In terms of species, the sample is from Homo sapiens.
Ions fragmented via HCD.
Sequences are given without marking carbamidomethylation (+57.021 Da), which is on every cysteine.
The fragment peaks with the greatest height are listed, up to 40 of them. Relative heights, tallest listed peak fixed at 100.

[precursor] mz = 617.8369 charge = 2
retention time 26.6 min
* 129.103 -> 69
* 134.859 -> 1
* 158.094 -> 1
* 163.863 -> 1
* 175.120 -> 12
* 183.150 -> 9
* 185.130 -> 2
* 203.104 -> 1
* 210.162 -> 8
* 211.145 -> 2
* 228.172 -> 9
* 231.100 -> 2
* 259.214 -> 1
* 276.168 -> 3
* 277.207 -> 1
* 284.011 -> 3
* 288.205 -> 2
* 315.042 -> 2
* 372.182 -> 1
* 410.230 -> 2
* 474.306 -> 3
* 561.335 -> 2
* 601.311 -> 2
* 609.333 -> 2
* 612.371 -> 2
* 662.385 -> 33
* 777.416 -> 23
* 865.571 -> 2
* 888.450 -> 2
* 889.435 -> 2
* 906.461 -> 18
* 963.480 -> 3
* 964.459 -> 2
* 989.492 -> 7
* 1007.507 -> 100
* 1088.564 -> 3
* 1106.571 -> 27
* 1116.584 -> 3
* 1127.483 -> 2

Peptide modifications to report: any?
Modifications to report: none.

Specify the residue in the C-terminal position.
Arginine (R).

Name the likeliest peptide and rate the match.
KVTEDTSSVLR (99%)

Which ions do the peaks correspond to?
175.120 → y1
288.205 → y2
474.306 → y4
561.335 → y5
662.385 → y6
777.416 → y7
906.461 → y8
1007.507 → y9
1106.571 → y10
228.172 → b2
158.094 → y1-NH3
888.450 → y8-H2O
889.435 → y8-NH3
989.492 → y9-H2O
1088.564 → y10-H2O
210.162 → b2-H2O
211.145 → b2-NH3
372.182 → b7-H2O++
609.333 → parent-NH3++
203.104 → internal TE-CO
231.100 → internal TE

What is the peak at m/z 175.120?
Peak at m/z 175.120, assigned y1: the last residue (R), charge 1+.

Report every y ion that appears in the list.
y1, y2, y4, y5, y6, y7, y8, y9 and y10.

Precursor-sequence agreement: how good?
The m/z calculates to 617.8355, so the error is +2.2 ppm.

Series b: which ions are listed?
b2.